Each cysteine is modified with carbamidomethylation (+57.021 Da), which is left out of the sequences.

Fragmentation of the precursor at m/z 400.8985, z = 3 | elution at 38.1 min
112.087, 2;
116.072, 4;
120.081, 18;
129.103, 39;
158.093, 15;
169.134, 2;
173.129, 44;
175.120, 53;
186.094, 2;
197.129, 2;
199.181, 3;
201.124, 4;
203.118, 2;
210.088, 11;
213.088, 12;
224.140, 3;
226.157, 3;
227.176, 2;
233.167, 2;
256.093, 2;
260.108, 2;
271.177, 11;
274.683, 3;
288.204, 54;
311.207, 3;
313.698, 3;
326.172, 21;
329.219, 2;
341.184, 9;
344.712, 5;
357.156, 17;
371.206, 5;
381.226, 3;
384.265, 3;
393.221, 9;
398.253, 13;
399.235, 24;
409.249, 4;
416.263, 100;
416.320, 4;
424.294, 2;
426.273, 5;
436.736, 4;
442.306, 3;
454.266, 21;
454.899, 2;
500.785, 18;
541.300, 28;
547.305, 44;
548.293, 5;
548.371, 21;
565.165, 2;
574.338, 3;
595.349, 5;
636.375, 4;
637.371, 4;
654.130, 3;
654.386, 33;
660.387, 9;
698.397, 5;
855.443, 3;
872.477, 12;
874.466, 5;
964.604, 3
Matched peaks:
y1 +R	175.120
y2 +L	288.204
y3 +Q	416.263
y4 +M	547.305
y5 +L	660.387
y7 +PD	872.477
y7^2	436.736
y8^2 +K	500.785
b2 +SL	201.124
b3 +K	329.219
b4 +P	426.273
b5 +D	541.300
b6 +L	654.386
y1-NH3	158.093
y2-NH3	271.177
y3-H2O	398.253
y3-NH3	399.235
y7-NH3	855.443
b3-H2O	311.207
b4-NH3	409.249
b6-H2O	636.375
a2	173.129
int(PD)	213.088
int(KP)	226.157
int(MQ)	260.108
int(PDL)	326.172
int(KPD)	341.184
int(LKPD)	454.266
imm R-NH3	112.087
Call: SLKPDLMQLR
Chance of being right: 99%
Mass error: +3.4 ppm; Source protein: Phosphatidylinositol 3-kinase regulatory subunit beta (PIK3R2, O00459); Measured neutral mass: 1199.674 Da; Residues whose order the peaks leave open: S1-L2

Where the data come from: This one is from Homo sapiens. Ion dissociation was performed by HCD.